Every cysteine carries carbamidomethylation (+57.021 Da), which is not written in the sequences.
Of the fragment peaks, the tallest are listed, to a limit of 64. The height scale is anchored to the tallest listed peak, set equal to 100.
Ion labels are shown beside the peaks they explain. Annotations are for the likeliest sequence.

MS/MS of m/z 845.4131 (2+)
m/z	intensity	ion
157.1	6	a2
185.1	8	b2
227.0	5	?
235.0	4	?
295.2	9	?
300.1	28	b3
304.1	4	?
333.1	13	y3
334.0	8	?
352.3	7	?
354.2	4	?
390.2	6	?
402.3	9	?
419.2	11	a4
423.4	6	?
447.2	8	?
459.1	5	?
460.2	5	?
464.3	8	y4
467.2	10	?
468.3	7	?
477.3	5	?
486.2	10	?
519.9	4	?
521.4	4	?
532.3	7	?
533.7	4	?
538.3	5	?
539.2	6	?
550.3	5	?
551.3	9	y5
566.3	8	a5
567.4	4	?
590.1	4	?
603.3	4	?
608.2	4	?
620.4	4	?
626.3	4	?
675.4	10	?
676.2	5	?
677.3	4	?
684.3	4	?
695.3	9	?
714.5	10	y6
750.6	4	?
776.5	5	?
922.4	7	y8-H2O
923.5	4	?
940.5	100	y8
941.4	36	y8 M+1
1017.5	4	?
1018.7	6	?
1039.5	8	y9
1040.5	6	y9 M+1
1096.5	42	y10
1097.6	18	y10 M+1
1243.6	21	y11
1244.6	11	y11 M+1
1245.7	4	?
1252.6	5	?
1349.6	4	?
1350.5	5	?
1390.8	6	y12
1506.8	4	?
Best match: LADFFGVPEYSMSVK (prob. 99%)
Monoisotopic mass: 1688.8120 Da | Mass error: -0.2 ppm | Explained intensity: 59% | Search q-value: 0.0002 | Measured neutral mass: 1688.812 Da | Order taken from the database: L1-A2, P8-E9, S13-K15

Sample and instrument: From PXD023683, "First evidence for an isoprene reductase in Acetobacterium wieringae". Recorded for this sample: organism: enrichment culture (Acetobacterium wieringae and Comamonas sp.); material: cells; medium: H2/bicarbonate minimal medium; treatment: isoprene; time: 10 days. Digested with trypsin. Spectra from Orbitrap Fusion Lumos, fragmentation method HCD. Low-resolution MS/MS; allow 0.5 m/z on fragment masses.